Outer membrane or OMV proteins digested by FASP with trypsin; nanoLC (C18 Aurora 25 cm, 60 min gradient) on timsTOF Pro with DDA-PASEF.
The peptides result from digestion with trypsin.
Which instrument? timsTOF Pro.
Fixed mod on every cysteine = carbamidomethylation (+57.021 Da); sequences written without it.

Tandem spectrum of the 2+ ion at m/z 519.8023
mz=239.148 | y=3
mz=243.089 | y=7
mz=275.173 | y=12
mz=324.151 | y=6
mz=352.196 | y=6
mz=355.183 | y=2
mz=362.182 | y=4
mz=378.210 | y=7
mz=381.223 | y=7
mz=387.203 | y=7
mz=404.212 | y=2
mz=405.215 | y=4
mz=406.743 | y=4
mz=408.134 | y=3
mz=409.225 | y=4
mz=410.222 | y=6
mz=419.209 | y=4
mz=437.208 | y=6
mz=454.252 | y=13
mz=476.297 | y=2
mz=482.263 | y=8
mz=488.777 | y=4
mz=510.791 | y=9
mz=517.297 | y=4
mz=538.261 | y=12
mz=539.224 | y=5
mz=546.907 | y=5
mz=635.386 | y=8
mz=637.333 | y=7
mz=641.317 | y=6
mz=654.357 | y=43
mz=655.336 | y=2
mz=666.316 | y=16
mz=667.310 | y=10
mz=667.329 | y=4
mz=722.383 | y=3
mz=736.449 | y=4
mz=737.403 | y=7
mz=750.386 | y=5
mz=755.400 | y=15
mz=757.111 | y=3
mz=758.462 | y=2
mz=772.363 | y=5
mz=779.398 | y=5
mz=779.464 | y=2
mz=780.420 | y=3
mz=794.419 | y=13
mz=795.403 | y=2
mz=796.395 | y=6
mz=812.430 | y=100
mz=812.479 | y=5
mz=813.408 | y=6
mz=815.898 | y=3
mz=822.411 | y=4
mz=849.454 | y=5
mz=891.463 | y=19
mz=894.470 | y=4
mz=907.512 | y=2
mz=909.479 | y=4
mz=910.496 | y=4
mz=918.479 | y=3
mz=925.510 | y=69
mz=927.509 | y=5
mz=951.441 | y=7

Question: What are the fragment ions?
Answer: 275.17 -> y2, 404.21 -> y3, 517.30 -> y4, 654.36 -> y5, 755.40 -> y6, 378.21 -> y6++, 812.43 -> y7, 925.51 -> y8, 635.39 -> b6, 637.33 -> y5-NH3, 737.40 -> y6-H2O, 794.42 -> y7-H2O, 795.40 -> y7-NH3, 907.51 -> y8-H2O, 454.25 -> y8-H2O++, 510.79 -> prec-H2O++, 352.20 -> int. THI

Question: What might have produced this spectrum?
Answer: ILGTHIEQK [99%]

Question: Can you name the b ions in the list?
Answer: b6.